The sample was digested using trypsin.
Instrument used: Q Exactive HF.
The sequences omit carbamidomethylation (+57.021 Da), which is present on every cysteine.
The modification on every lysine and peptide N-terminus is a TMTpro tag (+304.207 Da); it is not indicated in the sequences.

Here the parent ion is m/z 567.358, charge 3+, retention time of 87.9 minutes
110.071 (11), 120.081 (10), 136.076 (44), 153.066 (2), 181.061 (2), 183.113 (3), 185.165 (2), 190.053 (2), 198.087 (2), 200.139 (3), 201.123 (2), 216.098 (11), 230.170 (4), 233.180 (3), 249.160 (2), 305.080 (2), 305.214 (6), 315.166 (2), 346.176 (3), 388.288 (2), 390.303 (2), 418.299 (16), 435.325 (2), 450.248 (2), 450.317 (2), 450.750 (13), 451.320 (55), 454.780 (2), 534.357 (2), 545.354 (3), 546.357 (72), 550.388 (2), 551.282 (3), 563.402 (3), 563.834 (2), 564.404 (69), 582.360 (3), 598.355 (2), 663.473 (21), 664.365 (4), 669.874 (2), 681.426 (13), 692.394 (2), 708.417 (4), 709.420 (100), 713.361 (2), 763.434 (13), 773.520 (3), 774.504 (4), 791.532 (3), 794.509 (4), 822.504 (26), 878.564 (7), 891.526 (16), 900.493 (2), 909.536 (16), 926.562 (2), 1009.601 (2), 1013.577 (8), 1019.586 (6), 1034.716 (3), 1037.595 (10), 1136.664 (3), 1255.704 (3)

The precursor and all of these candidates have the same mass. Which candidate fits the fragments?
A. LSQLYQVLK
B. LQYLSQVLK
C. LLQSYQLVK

Choice B (LQYLSQVLK). Matched b and y fragment ions: 8 for A, 12 for B and 7 for C.

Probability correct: 99%
Fragment assignments: Y immonium = 136.08, internal LS-H2O = 183.11, internal SQ-H2O = 198.09, internal LS = 201.12, internal SQ = 216.10, intact tag = 305.21, internal SQV = 315.17, a1+ = 390.30, b1+ = 418.30, y1+ = 451.32, b2+ = 546.36, y2+ = 564.40, y3+ = 663.47, a3+ = 681.43, b3-NH3+ = 692.39, b3+ = 709.42, y4-H2O+ = 773.52, y4-NH3+ = 774.50, y4+ = 791.53, a4+ = 794.51, b4+ = 822.50, y5+ = 878.56, b5-H2O+ = 891.53, b5+ = 909.54, a6+ = 1009.60, b6-H2O+ = 1019.59, b6+ = 1037.60, b7+ = 1136.66